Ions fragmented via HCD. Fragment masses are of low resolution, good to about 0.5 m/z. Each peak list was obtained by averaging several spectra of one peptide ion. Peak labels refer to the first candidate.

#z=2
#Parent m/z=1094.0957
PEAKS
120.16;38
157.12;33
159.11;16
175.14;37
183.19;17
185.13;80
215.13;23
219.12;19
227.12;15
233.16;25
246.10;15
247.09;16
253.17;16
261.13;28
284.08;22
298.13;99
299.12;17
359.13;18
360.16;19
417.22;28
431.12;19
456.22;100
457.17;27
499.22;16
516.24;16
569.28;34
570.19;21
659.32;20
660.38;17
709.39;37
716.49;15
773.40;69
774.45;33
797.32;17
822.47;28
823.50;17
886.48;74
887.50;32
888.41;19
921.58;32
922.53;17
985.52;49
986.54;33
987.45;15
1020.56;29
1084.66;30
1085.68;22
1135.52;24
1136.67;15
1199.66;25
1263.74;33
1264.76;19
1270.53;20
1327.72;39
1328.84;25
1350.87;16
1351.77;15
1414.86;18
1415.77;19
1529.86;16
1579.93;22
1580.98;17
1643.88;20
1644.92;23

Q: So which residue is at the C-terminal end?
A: R = arginine.

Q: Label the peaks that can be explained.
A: [(175.14, "y1"), (246.10, "y2"), (359.13, "y3"), (456.22, "y4"), (569.28, "y5"), (716.49, "y6"), (886.48, "y8"), (985.52, "y9"), (1084.66, "y10"), (1199.66, "y11"), (1327.72, "y13"), (1643.88, "y16"), (822.47, "y16++"), (185.13, "b2"), (298.13, "b3"), (659.32, "b6"), (157.12, "a2"), (417.22, "a4"), (516.24, "a5"), (773.40, "y7 or b7"), (1414.86, "y14 or b14"), (120.16, "imm. F"), (457.17, "y4 isotope"), (887.50, "y8 isotope"), (986.54, "y9 isotope"), (1085.68, "y10 isotope"), (1328.84, "y13 isotope"), (1644.92, "y16 isotope")]

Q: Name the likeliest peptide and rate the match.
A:
1) ALLFVDNSGADVVLGM(ox)LPLAR (99%)

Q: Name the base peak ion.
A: m/z 456.22 represents y4, namely the last 4 residues (PLAR), charge 1+.

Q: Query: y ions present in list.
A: y1, y2, y3, y4, y5, y6, y8, y9, y10, y11, y13 and y16.